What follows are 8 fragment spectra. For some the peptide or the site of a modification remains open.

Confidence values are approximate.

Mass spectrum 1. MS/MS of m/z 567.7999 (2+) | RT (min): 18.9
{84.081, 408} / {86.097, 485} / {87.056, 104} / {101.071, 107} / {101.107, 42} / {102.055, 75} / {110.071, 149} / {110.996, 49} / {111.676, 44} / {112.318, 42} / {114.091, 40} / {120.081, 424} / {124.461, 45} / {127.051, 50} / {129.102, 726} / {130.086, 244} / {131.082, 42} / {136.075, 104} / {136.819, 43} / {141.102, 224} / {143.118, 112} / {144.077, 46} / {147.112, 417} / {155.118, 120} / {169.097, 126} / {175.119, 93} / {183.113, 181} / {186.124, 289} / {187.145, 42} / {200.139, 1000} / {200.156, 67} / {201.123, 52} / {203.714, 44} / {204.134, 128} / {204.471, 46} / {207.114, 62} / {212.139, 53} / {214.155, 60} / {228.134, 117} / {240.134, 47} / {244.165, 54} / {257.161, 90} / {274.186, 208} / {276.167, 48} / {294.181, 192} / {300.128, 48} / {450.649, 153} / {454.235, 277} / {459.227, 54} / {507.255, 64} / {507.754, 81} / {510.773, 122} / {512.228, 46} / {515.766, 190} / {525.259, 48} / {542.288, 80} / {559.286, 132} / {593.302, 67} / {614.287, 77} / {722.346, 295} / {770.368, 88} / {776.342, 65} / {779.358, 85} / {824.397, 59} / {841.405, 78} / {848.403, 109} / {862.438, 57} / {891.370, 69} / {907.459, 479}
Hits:
#1 NIK(+57.02)ENNAFK (more likely than not)
#2 NIKE(+57.02)NNAFK (less likely)
The site of the modification is ambiguous.
Neutral mass: 1133.585 Da
Fragment ions under the best match:
- 84.081: imm K-NH3
- 86.097: imm L/I
- 87.056: a1
- 101.107: imm K
- 102.055: imm E
- 120.081: imm F
- 129.102: y1-H2O
- 130.086: y1-NH3
- 147.112: y1
- 200.139: a2
- 228.134: b2
- 240.134: y4++
- 276.167: y2-H2O
- 294.181: y2
- 300.128: internal NNA
- 454.235: y7++
- 510.773: y8++
- 525.259: b4-NH3
- 542.288: b4
- 559.286: p-NH3++
- 593.302: y5
- 722.346: y6
- 770.368: b6
- 824.397: b7-NH3
- 841.405: b7
- 907.459: y7

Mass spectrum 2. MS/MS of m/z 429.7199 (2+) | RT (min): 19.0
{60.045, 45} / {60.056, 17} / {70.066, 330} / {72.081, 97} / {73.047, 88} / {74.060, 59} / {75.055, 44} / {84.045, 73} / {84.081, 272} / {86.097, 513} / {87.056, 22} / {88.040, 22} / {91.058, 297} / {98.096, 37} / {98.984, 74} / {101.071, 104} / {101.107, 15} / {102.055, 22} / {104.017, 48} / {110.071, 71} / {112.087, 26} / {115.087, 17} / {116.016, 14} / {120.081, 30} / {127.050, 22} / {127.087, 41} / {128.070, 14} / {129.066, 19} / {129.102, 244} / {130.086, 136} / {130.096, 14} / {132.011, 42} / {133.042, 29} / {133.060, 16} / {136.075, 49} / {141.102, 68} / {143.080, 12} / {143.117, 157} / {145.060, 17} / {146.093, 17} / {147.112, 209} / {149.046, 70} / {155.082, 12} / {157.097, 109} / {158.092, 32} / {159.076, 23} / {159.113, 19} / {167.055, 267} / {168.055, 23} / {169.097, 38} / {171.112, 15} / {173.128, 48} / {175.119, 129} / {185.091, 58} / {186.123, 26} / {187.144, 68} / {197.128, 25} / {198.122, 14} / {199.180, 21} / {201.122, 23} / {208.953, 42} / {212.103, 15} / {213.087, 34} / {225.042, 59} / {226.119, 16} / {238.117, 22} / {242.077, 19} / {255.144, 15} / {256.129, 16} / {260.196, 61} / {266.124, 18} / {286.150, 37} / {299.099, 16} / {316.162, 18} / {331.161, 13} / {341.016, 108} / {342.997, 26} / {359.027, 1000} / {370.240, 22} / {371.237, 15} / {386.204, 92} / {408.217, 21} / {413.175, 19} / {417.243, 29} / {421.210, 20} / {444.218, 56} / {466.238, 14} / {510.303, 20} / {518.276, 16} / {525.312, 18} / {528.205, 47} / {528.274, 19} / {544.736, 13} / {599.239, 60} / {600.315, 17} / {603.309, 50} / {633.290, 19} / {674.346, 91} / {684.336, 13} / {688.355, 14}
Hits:
#1 SPAE(+57.02)IER (more likely than not)
Neutral mass: 857.425 Da
Fragment ions:
- 60.045: a1
- 70.066: imm P
- 84.045: imm E-H2O
- 86.097: imm L/I
- 102.055: imm E
- 112.087: imm R-NH3
- 157.097: a2
- 158.092: y1-NH3
- 175.119: y1
- 185.091: b2
- 238.117: b3-H2O
- 256.129: b3
- 286.150: y2-H2O
- 386.204: y6++
- 417.243: y3
- 421.210: p-NH3++
- 603.309: y4
- 674.346: y5

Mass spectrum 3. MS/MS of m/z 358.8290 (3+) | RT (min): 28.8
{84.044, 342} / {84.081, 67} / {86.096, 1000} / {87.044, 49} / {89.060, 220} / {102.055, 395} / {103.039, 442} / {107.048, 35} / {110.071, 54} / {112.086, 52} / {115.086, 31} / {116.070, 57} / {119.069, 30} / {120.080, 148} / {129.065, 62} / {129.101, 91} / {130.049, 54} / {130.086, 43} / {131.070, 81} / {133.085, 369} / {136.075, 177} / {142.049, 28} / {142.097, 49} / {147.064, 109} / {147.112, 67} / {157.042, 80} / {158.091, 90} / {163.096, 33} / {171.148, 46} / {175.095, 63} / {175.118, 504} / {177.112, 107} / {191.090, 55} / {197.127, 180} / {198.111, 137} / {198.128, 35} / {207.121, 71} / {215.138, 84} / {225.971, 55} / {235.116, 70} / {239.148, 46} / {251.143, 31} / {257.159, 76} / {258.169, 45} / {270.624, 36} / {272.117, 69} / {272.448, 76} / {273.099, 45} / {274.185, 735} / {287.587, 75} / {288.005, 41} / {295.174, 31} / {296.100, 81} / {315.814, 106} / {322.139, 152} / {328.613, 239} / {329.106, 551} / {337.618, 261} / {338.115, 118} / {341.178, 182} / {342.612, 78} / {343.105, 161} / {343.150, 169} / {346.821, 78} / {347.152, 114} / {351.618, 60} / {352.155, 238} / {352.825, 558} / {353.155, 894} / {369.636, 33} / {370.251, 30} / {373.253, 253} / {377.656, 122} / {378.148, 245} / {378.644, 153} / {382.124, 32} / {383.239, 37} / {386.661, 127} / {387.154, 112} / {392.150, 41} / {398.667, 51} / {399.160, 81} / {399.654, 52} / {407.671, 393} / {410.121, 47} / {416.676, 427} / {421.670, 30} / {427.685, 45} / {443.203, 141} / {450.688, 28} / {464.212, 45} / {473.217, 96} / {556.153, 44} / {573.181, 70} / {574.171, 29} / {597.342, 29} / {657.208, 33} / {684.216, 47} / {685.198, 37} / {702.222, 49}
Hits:
#1 EIEYEVVR with a calcium ion in place of two protons (+37.947 Da); the site is not settled (highly likely)
Neutral mass: 1073.465 Da
Fragment ions:
- 84.044: imm E-H2O
- 86.096: imm L/I
- 102.055: a1
- 112.086: imm R-NH3
- 136.075: imm Y
- 158.091: y1-NH3
- 175.118: y1
- 215.138: a2
- 257.159: y2-NH3
- 270.624: y4++
- 274.185: y2
- 315.814: y7+++
- 343.150: y5-H2O++
- 352.155: y5++
- 352.825: p-H2O+++
- 353.155: p-NH3+++
- 373.253: y3
- 407.671: y6-H2O++
- 416.676: y6++
- 464.212: y7-H2O++
- 473.217: y7++
- 573.181: internal IEYE(+37.95)
- 684.216: b5-H2O
- 702.222: b5

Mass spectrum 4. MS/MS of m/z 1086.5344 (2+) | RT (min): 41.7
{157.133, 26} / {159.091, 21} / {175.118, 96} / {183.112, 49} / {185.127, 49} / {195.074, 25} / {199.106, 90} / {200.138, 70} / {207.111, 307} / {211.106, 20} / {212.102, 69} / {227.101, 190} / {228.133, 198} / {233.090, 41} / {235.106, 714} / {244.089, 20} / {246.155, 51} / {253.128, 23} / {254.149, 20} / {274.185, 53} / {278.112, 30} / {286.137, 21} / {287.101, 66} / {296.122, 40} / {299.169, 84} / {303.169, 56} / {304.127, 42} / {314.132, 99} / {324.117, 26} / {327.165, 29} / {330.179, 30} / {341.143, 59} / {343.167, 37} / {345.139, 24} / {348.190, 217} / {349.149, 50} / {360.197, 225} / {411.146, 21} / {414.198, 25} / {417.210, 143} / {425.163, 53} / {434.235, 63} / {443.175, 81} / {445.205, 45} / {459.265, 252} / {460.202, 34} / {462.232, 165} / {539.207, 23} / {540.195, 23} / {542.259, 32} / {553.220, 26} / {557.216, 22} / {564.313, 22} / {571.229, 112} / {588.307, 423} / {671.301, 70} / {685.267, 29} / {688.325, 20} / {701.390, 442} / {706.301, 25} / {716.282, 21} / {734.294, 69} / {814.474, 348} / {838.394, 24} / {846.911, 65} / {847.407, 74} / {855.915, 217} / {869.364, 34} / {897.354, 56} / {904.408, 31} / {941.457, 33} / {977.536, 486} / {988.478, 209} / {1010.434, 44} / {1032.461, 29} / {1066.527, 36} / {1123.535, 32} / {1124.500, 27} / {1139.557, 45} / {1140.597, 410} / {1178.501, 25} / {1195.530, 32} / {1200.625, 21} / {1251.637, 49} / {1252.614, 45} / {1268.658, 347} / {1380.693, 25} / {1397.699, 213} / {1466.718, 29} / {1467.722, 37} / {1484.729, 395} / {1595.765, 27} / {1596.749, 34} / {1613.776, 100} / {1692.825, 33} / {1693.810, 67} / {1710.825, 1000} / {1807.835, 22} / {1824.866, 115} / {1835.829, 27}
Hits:
#1 YALNPESEQYYIIEVNAR (almost certain)
Bond coverage: 16 of 17
Protein's organism: Homo sapiens
Neutral mass: 2171.054 Da
Specificity: one end was not made by the enzyme
Fragment ions:
- 157.133: internal AL-CO
- 175.118: y1
- 185.127: internal AL
- 199.106: internal PE-CO
- 200.138: internal LN-CO
- 207.111: a2
- 212.102: internal NP
- 227.101: internal PE
- 228.133: internal LN
- 235.106: b2
- 246.155: y2
- 296.122: internal PES-H2O
- 299.169: internal ALN
- 314.132: internal PES
- 330.179: b3-H2O
- 341.143: internal NPE
- 343.167: y3-NH3
- 345.139: internal SEQ
- 348.190: b3
- 360.197: y3
- 414.198: internal EVNA
- 434.235: a4
- 443.175: internal PESE
- 445.205: b4-NH3
- 459.265: y4
- 462.232: b4
- 542.259: b5-NH3
- 571.229: internal PESEQ
- 588.307: y5
- 671.301: b6-NH3
- 688.325: b6
- 701.390: y6
- 734.294: internal PESEQY
- 814.474: y7
- 846.911: y14-H2O++
- 847.407: y14-NH3++
- 855.915: y14++
- 904.408: b8
- 977.536: y8
- 1032.461: b9
- 1140.597: y9
- 1178.501: b10-NH3
- 1195.530: b10
- 1251.637: y10-NH3
- 1268.658: y10
- 1397.699: y11
- 1466.718: y12-H2O
- 1467.722: y12-H2O 13C
- 1484.729: y12
- 1595.765: y13-H2O
- 1596.749: y13-NH3
- 1613.776: y13
- 1692.825: y14-H2O
- 1693.810: y14-NH3
- 1710.825: y14
- 1807.835: y15-NH3
- 1824.866: y15

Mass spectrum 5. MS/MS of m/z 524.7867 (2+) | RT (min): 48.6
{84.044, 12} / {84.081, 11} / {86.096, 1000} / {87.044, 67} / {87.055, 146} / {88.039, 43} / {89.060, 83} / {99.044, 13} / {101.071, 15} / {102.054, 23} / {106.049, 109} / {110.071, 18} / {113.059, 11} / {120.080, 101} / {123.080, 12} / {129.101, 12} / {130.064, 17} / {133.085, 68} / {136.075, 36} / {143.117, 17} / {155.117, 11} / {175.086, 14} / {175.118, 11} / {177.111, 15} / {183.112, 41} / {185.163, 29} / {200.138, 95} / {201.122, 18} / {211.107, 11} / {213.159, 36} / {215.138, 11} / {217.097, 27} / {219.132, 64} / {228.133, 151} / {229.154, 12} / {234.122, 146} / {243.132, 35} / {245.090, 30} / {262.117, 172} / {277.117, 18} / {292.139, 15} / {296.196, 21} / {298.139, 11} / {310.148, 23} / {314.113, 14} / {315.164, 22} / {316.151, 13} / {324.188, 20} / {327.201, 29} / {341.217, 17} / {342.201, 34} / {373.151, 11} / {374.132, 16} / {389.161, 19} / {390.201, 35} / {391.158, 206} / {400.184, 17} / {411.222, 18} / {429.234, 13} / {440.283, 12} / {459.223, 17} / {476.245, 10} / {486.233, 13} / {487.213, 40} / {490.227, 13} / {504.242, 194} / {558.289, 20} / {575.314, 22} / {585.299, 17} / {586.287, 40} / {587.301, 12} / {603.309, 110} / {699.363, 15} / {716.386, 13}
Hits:
#1 NFELVINLS (almost certain)
Bond coverage: 7 of 8
Protein's organism: Homo sapiens
Neutral mass: 1047.559 Da
Specificity: one end was not made by the enzyme
Fragment ions:
- 84.044: imm E-H2O
- 86.096: imm L/I
- 87.055: a1
- 88.039: y1-H2O
- 102.054: imm E
- 106.049: y1
- 120.080: imm F
- 185.163: internal LV-CO
- 200.138: internal IN-CO
- 201.122: y2-H2O
- 213.159: internal LV
- 215.138: internal EL-CO
- 219.132: y2
- 228.133: internal IN
- 234.122: a2
- 243.132: internal EL
- 245.090: b2-NH3
- 262.117: b2
- 277.117: internal FE
- 315.164: y3-H2O
- 316.151: y3-NH3
- 324.188: internal ELV-H2O
- 327.201: internal VIN
- 341.217: internal INL
- 342.201: internal ELV
- 373.151: b3-H2O
- 374.132: b3-NH3
- 390.201: internal FEL
- 391.158: b3
- 429.234: y4-NH3
- 440.283: internal LVIN
- 476.245: a4
- 486.233: b4-H2O
- 487.213: b4-NH3
- 504.242: b4
- 575.314: a5
- 585.299: b5-H2O
- 586.287: b5-NH3
- 603.309: b5
- 699.363: b6-NH3
- 716.386: b6

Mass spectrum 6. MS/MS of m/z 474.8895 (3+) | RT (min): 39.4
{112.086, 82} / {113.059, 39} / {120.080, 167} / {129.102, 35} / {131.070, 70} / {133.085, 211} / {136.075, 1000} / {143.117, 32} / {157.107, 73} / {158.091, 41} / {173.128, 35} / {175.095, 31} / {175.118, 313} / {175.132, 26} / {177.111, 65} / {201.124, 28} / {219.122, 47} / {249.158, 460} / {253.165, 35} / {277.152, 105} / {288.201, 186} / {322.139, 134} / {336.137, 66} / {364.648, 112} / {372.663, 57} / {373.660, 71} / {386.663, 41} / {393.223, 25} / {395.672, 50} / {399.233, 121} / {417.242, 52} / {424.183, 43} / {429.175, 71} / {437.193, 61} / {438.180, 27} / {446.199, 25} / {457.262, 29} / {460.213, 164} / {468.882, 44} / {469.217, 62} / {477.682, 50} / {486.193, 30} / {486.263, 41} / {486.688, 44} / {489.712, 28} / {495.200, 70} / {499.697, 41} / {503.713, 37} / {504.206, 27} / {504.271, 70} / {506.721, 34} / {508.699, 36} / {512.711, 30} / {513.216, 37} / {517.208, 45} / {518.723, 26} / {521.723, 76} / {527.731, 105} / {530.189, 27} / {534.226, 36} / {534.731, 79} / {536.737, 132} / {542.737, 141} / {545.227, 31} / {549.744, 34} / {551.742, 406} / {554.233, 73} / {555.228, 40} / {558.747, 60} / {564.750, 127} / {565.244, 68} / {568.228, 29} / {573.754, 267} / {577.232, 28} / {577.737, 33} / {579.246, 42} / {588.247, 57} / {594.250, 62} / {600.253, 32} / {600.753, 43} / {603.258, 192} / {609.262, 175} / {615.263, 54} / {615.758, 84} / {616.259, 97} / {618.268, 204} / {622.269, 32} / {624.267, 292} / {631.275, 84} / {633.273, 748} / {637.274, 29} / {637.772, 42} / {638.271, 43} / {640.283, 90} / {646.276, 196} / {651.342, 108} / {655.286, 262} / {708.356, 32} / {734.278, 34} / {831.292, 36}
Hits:
#1 LYLNETFSELR with a calcium ion in place of two protons (+37.947 Da) (unlocalised) (highly likely)
Protein's organism: Homo sapiens
Neutral mass: 1421.647 Da
Fragment ions:
- 112.086: imm R-NH3
- 120.080: imm F
- 136.075: imm Y
- 157.107: y1-H2O
- 158.091: y1-NH3
- 175.118: y1
- 249.158: a2
- 277.152: b2
- 288.201: y2
- 399.233: y3-H2O
- 417.242: y3
- 437.193: y10+++
- 468.882: p-H2O+++
- 469.217: p-NH3+++
- 486.263: b4-H2O
- 504.271: y4
- 508.699: y8-NH3++
- 517.208: y8++
- 564.750: y9-H2O++
- 565.244: y9-NH3++
- 573.754: y9++
- 646.276: y10-H2O++
- 651.342: y5
- 655.286: y10++

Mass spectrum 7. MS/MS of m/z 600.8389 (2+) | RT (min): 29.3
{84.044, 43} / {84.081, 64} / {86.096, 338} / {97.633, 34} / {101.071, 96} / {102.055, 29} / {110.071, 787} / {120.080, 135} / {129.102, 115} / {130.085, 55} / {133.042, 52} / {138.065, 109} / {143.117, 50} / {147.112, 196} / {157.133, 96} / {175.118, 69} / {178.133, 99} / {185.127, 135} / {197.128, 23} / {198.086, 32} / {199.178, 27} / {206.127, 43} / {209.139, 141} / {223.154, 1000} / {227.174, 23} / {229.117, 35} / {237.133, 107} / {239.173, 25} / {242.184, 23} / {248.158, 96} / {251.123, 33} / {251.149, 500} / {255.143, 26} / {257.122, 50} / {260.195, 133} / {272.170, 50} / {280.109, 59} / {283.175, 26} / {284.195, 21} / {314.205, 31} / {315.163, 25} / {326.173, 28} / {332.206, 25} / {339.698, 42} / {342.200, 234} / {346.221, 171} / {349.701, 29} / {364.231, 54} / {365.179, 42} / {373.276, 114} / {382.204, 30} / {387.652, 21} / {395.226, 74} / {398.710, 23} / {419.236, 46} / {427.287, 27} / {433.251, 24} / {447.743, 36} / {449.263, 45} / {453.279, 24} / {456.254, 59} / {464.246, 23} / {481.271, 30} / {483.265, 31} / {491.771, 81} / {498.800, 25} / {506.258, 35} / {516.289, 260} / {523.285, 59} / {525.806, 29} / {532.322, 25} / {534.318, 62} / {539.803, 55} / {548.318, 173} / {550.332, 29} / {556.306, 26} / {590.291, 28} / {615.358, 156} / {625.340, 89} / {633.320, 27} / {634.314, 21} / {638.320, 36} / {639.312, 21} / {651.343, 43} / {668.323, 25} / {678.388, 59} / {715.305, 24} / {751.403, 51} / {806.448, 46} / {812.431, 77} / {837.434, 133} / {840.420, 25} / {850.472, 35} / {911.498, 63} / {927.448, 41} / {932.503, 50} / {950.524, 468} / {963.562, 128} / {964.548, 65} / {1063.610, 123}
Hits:
#1 HILSVQQFTK (almost certain)
Bond coverage: 8 of 9
Protein's organism: Homo sapiens
Neutral mass: 1199.663 Da
Specificity: one end was not made by the enzyme
Fragment ions:
- 84.044: imm Q-NH3
- 84.081: imm K-NH3
- 86.096: imm L/I
- 101.071: imm Q
- 110.071: imm H
- 120.080: imm F
- 129.102: y1-H2O
- 130.085: y1-NH3
- 147.112: y1
- 199.178: internal IL-CO
- 223.154: a2
- 227.174: internal IL
- 248.158: y2
- 251.149: b2
- 257.122: internal QQ
- 314.205: internal ILS
- 315.163: internal SVQ
- 326.173: y5++
- 339.698: b6++
- 346.221: b3-H2O
- 364.231: b3
- 395.226: y3
- 433.251: b4-H2O
- 506.258: y4-NH3
- 523.285: y4
- 532.322: b5-H2O
- 550.332: b5
- 634.314: y5-NH3
- 651.343: y5
- 678.388: b6
- 806.448: b7
- 837.434: y7
- 950.524: y8
- 1063.610: y9

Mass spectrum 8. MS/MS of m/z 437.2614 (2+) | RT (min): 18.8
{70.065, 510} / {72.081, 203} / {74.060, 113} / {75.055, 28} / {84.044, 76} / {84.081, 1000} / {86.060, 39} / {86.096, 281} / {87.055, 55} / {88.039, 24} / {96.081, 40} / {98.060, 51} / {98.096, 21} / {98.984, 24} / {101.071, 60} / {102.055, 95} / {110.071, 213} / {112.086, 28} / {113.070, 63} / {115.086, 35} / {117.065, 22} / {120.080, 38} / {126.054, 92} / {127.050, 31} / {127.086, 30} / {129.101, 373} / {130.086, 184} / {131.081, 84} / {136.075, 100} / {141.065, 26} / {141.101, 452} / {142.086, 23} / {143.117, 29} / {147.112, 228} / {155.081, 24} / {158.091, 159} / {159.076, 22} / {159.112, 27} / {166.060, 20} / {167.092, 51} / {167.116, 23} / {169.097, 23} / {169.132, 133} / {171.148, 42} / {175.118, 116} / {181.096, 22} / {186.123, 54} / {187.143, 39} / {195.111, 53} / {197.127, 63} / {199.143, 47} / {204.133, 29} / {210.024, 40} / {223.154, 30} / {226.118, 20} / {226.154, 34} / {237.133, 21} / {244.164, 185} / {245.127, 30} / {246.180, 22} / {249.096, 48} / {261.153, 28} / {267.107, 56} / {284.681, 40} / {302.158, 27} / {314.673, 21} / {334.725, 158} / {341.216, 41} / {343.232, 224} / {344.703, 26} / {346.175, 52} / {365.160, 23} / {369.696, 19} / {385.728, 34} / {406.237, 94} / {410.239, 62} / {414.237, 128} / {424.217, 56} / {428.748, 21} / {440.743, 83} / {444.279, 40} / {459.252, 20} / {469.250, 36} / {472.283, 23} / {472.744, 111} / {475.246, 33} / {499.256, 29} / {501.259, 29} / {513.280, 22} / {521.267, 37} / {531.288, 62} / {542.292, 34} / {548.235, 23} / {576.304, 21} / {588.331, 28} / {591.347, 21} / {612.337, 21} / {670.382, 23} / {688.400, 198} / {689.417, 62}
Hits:
#1 (+57.02)-KPFTPVK (about even)
#2 K(+57.02)PFTPVK (less likely)
The site of the modification is ambiguous.
Protein's organism: Homo sapiens
Neutral mass: 872.508 Da
Fragment ions under the best match:
- 70.065: imm P
- 72.081: imm V
- 74.060: imm T
- 84.081: imm K-NH3
- 120.080: imm F
- 129.101: y1-H2O
- 130.086: y1-NH3
- 147.112: y1
- 186.123: b1
- 246.180: y2
- 314.673: b5++
- 343.232: y3
- 344.703: y6++
- 346.175: internal PFT
- 428.748: p-NH3++
- 444.279: y4
- 513.280: b4-H2O
- 531.288: b4
- 542.292: internal PFTPV
- 591.347: y5
- 670.382: y6-H2O
- 688.400: y6

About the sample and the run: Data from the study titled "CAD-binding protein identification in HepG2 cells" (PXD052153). Taxon: Homo sapiens. The study asks how CAD (trifunctional carbamoyl-phosphate synthase, aspartate transcarbamoylase, dihydroorotase) promotes cancer cell proliferation. FLAG-tagged CAD was affinity-purified from stably expressing HepG2 cells, and co-purifying proteins were identified by tandem mass spectrometry. Sample conditions: strain: HepG2; material: cell lysate; genotype: stable expression of FLAG-tagged CAD; treatment: pull-down with bait FLAG-CAD; extract: anti-FLAG M2 affinity purification, on-bead tryptic digest. The peptides come from proteins digested with trypsin. Instrument used: Q Exactive. Fragmentation used: HCD.